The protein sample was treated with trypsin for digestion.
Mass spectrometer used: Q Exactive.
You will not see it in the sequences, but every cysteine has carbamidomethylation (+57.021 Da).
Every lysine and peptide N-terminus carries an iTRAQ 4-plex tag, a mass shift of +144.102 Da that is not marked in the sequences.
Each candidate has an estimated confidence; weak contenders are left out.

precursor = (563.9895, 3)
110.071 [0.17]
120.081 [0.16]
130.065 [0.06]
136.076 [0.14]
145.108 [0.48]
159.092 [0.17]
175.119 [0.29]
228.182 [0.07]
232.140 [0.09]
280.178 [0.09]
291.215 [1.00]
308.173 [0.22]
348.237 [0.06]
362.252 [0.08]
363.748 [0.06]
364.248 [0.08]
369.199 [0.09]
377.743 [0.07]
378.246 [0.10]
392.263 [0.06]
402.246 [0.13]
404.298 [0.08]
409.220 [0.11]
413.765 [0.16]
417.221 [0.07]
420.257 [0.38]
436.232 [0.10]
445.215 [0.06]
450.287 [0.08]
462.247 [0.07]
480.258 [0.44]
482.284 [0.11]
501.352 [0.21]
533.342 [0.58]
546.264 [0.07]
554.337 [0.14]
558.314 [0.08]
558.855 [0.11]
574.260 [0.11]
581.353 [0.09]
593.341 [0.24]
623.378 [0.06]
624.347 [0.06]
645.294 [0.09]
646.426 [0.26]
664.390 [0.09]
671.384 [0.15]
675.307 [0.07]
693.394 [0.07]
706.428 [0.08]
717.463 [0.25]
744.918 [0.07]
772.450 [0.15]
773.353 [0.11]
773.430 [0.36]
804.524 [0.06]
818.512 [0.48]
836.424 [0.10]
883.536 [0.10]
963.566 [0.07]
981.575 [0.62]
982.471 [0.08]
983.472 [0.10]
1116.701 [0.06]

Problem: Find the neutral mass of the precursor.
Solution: M = (m/z − 1.00728) × 3 = 1688.947 Da.

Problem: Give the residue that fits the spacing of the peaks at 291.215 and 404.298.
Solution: Between the peaks lies a gap of 113.083, matching leucine or isoleucine (L/I), for which the residue mass is 113.084.

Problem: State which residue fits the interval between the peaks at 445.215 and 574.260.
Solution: The separation is 129.045, consistent with glutamate (E) at residue mass 129.043.

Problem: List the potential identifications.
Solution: GNEEAQIFRPLK
Probability: 99%

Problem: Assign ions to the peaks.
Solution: 120.08 imm. F, 145.11 intact tag, 291.22 y1, 404.30 y2, 417.22 a3, 445.22 b3, 501.35 y3, 546.26 a4, 558.31 prec-NH3(3+), 558.86 y8(2+), 574.26 b4, 623.38 y9(2+), 645.29 b5, 744.92 y11(2+), 773.35 b6, 804.52 y5, 1116.70 y8